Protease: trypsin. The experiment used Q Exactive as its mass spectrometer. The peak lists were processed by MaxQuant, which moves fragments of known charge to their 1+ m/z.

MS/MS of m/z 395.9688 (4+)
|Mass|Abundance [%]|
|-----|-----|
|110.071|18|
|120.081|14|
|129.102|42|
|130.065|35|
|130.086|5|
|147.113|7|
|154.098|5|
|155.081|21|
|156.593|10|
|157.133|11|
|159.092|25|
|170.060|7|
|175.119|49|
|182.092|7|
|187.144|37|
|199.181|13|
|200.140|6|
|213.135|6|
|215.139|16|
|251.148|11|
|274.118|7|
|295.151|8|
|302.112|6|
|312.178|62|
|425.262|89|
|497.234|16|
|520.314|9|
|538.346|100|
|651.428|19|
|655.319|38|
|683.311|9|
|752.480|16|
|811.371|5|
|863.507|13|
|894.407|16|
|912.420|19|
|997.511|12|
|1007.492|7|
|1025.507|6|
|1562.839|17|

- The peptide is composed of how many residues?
  Number of residues: 13.

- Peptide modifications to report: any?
  No, none to report.

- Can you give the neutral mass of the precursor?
  The expression (m/z − 1.00728) × 4 evaluates to 1579.846 Da.

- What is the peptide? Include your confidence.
  QAAKDWETILLHR (prob. 0.99)

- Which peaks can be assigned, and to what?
  110.071	Imm-H
156.593	y2++
159.092	Imm-W
175.119	y1+
182.092	b2-H2O+
187.144	TI-CO internal
200.140	AK internal
213.135	y3++
215.139	TI internal
274.118	DW-CO internal
295.151	y2-NH3+
302.112	DW internal
312.178	y2+
425.262	y3+
497.234	b5-NH3+
538.346	y4+
651.428	y5+
683.311	b6-NH3+
752.480	y6+
811.371	b7-H2O+
863.507	y7-H2O+
912.420	b8-H2O+
1025.507	b9-H2O+

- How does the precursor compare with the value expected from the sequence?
  Using the theoretical m/z of 395.9690, one obtains an error of -0.6 ppm.

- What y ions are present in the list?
  y1, y2, y3, y4, y5 and y6.

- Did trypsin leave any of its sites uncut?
  Missed cleavage count: 1; located after K4.

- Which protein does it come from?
  Uncharacterized protein (NEMVEDRAFT_v1g205929, A7S2U5), residues 158 to 170.